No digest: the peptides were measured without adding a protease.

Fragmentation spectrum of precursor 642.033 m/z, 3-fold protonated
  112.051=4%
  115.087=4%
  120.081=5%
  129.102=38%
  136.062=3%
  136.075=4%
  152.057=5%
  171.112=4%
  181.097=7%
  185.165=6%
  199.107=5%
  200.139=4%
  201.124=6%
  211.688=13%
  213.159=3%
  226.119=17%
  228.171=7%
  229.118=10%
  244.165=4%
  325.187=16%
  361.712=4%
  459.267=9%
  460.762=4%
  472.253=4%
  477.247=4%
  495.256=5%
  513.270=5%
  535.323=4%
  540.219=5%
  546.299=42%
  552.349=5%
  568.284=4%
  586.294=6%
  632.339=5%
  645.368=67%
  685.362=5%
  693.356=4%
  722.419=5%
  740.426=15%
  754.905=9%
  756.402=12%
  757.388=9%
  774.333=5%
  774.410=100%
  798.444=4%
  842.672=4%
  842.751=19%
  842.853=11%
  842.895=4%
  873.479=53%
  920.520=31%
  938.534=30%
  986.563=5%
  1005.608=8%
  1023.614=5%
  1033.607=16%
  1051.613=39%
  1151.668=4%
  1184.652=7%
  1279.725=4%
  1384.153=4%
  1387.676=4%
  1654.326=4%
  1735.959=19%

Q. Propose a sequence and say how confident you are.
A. KVPQVSTPTLVEVSRNLG (secure, 99%)

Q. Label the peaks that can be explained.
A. 171.112 -> y2-H2O | 181.097 -> internal-TP-H2O | 185.165 -> internal-LV-CO | 199.107 -> internal-TP | 201.124 -> internal-VE-CO | 213.159 -> internal-LV | 226.119 -> internal-PQ | 228.171 -> b2 | 229.118 -> internal-VE | 325.187 -> internal-VPQ | 361.712 -> b7-H2O^2 | 459.267 -> y4 | 460.762 -> b9-H2O^2 | 472.253 -> internal-EVSR | 513.270 -> internal-PQVST | 535.323 -> b5-NH3 | 546.299 -> y5 | 552.349 -> b5 | 645.368 -> y6 | 722.419 -> b7-H2O | 740.426 -> b7 | 756.402 -> y7-H2O | 757.388 -> y7-NH3 | 774.410 -> y7 | 873.479 -> y8 | 920.520 -> b9-H2O | 938.534 -> b9 | 986.563 -> y9 | 1023.614 -> a10 | 1033.607 -> b10-H2O | 1051.613 -> b10 | 1184.652 -> y11 | 1279.725 -> b12 | 1735.959 -> b16

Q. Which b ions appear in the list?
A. b2, b5, b7, b9, b10, b12 and b16.

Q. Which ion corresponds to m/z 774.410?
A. The ion y7 accounts for m/z 774.410: the last 7 residues (EVSRNLG), charge 1+.